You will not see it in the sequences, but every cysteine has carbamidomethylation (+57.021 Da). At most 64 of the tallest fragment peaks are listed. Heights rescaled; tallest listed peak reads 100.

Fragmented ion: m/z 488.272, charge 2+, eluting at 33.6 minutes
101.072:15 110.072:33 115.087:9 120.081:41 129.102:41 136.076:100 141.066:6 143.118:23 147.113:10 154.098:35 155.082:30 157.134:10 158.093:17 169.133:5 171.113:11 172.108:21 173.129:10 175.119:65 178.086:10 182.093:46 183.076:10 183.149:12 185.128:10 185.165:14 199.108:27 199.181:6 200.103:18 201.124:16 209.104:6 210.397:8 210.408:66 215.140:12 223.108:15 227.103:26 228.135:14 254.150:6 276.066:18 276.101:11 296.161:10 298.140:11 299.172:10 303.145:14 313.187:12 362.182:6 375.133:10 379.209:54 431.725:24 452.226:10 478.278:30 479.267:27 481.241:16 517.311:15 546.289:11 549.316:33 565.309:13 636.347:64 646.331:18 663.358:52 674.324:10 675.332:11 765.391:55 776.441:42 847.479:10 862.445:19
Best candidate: QALNAVGFR
ID confidence: 0.99
Molecular formula: C43H70N14O12
Theoretical neutral mass: 974.5298 Da
Share of listed intensity explained: 48%
Cleavages seen: 7 of 8
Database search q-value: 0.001
Neutral mass: 974.529 Da
Annotation:
a1: 101.072
imm. F: 120.081
int AV-CO: 143.118
int AL-CO: 157.134
y1-NH3: 158.093
int AV: 171.113
a2: 172.108
y1: 175.119
b2-H2O: 182.093
b2-NH3: 183.076
int AL: 185.128
b2: 200.103
int LN: 228.135
b3-NH3: 296.161
int ALN: 299.172
b3: 313.187
y3-NH3: 362.182
y3: 379.209
y4: 478.278
parent-H2O^2: 479.267
b5-NH3: 481.241
y5: 549.316
b7-H2O: 636.347
y6-NH3: 646.331
y6: 663.358
y7: 776.441
y8: 847.479
Likely co-fragmented peptide: LPEALNYR, 2+, precursor 488.27. Ions: y3 452.226, y4 565.309, y6 765.391, y7 862.445

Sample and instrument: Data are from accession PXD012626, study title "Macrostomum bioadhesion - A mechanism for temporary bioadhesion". In terms of species, the sample is from Macrostomum lignano. Conditions of this sample: strain: DV1; material: tail tissue; extract: deglycosylated. The proteins were cleaved with trypsin. Data were collected with HCD fragmentation on Q Exactive.